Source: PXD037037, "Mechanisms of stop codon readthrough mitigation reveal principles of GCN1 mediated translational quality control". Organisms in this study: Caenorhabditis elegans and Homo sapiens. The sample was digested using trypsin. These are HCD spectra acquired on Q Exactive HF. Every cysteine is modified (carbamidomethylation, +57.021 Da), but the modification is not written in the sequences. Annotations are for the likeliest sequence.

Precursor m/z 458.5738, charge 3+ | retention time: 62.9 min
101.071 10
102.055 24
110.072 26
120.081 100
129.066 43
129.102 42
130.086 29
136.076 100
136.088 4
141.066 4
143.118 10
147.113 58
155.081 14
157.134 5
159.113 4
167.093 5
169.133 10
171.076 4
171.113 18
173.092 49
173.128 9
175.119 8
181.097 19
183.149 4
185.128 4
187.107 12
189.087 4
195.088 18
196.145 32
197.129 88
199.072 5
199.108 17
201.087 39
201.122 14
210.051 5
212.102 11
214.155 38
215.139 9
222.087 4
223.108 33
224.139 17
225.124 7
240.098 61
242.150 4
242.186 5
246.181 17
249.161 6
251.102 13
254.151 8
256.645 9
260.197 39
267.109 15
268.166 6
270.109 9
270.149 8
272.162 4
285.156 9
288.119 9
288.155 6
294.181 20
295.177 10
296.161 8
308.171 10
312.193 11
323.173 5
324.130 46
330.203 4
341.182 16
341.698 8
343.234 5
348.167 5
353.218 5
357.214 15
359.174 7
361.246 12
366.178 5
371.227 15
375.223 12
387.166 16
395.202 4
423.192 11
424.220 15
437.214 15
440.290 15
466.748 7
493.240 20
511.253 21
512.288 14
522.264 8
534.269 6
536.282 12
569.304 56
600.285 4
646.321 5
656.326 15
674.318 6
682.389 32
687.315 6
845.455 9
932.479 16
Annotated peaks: 101.071 a(1), 102.055 imm. E, 110.072 imm. H, 129.102 y(1)-18, 130.086 y(1)-17, 136.076 imm. Y, 147.113 y(1), 214.155 a(2), 224.139 b(2)-18, 225.124 b(2)-17, 242.150 b(2), 246.181 y(2), 256.645 y(4)(2+), 270.109 internal AES-18, 285.156 y(5)(2+), 288.119 internal AES, 295.177 b(3)-18, 296.161 b(3)-17, 308.171 internal LGH, 324.130 internal GHE, 341.698 y(6)(2+), 348.167 internal HEV-18, 357.214 y(3)-18, 366.178 internal HEV, 375.223 y(3), 424.220 b(4)-18, 437.214 internal LGHE, 466.748 y(8)(2+), 511.253 b(5)-18, 512.288 y(4), 522.264 y(9)-18(2+), 569.304 y(5), 674.318 b(6)-18, 682.389 y(6), 845.455 y(7), 932.479 y(8)
Putative peptide: QIAESYLGHEVK
Confidence in the match: 0.99
Competing matches: nothing close
Molecular formula: C61H96N16O20 | Precursor error: +0.6 ppm | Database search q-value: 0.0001 | Source protein: Endoplasmic reticulum chaperone BiP homolog (hsp-4, P20163) | Location: 157-168 | Taxon: Caenorhabditis elegans